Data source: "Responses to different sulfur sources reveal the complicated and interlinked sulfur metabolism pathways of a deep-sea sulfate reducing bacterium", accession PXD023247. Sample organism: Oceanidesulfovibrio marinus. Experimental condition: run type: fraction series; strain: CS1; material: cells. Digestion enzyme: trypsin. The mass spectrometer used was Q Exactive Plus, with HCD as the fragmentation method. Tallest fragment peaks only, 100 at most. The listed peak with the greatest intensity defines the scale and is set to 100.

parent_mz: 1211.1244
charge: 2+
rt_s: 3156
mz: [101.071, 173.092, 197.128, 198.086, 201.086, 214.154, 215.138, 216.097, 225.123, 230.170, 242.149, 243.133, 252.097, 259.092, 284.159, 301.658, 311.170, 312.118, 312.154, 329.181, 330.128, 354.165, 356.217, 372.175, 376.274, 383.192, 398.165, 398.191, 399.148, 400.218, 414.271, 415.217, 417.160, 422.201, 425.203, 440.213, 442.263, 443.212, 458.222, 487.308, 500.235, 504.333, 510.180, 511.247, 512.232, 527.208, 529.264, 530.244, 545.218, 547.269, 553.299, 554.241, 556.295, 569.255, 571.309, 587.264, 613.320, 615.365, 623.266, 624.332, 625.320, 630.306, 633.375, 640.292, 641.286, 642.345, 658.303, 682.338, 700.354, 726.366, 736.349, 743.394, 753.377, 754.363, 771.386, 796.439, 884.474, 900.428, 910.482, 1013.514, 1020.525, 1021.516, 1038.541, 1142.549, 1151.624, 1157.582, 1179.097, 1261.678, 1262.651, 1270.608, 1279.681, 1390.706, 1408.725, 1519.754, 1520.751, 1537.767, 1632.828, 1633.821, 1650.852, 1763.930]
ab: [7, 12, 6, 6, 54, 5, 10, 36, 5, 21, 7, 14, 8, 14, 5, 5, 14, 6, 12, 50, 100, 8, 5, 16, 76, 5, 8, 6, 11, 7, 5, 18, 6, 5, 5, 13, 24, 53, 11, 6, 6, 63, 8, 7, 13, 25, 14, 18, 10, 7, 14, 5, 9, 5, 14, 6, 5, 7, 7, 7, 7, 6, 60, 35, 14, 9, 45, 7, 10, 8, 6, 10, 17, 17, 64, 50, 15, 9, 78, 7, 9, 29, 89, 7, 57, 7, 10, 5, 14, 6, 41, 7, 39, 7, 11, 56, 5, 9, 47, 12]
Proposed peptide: AEEISQIIEEQIQNYEQK(+229.16) 0.99
Modifications: a TMT 6/10/11-plex tag on K18
Theoretical neutral mass: 2420.2274 Da
Mass error: +2.8 ppm
Share of listed intensity explained: 82%
Protein match: ATP synthase subunit alpha (atpA, A0A6P1ZNI9)
Observed mass: 2420.234 Da
Annotation:
376.27 y1
504.33 y2
633.38 y3
796.44 y4
910.48 y5
1038.54 y6
1151.62 y7
1279.68 y8
1408.73 y9
1537.77 y10
1650.85 y11
1763.93 y12
201.09 b2
330.13 b3
443.21 b4
530.24 b5
658.30 b6
771.39 b7
884.47 b8
1013.51 b9
1142.55 b10
1270.61 b11
487.31 y2-17
615.37 y3-18
1020.53 y6-18
1021.52 y6-17
1261.68 y8-18
1262.65 y8-17
1390.71 y9-18
1519.75 y10-18
1520.75 y10-17
1632.83 y11-18
1633.82 y11-17
312.12 b3-18
425.20 b4-18
512.23 b5-18
640.29 b6-18
753.38 b7-18
754.36 b7-17
173.09 a2
415.22 a4
630.31 a6
743.39 a7
198.09 int(SQ-18)
214.15 int(QI-28)
215.14 int(EI-28)
216.10 int(SQ)
225.12 int(EI-18)
242.15 int(QI)
243.13 int(EI)
259.09 int(EE)
311.17 int(ISQ-18)
329.18 int(ISQ)
354.17 int(EEI-18)
356.22 int(IIE)
372.18 int(EEI)
442.26 int(ISQI)
458.22 int(EISQ)
500.24 int(IEEQ)
101.07 immonium Q
230.17 intact tag